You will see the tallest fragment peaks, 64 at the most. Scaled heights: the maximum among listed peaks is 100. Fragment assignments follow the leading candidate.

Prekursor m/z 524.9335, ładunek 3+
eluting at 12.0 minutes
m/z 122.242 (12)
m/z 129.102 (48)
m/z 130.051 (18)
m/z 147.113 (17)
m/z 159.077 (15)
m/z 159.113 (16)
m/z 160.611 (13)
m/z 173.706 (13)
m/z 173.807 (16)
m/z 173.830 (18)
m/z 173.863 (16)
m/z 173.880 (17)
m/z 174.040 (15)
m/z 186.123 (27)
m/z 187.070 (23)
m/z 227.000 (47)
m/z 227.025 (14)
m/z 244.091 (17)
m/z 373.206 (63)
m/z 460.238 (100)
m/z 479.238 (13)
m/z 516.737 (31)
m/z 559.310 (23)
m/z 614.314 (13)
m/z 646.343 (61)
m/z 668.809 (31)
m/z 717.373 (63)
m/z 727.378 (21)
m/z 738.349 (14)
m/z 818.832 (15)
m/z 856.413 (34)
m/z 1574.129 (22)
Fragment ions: 147.113 y1 +K; 373.206 y3 +PE; 460.238 y4 +S; 559.310 y5 +V; 646.343 y6 +S; 717.373 y7 +A; 186.123 b1 +(+57.02)-K; 727.378 b8; 856.413 b9 +E; 129.102 y1-H2O; 159.077 int. AS; 187.070 int. GE; 244.091 int. GEG
Shortlist:
1. (+57.02)-KLGAGEGGEASVSPEK (prob. 0.50)
2. K(+57.02)LGAGEGGEASVSPEK (prob. 0.30)
Measured neutral mass: 1571.779 Da

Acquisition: Organism of origin: Homo sapiens. Experimental condition: treatment: bait: KAT6A-P300 fusion. Digestion enzyme: trypsin. The peptide ions were fragmented by HCD; the mass spectrometer was Orbitrap Exploris 480.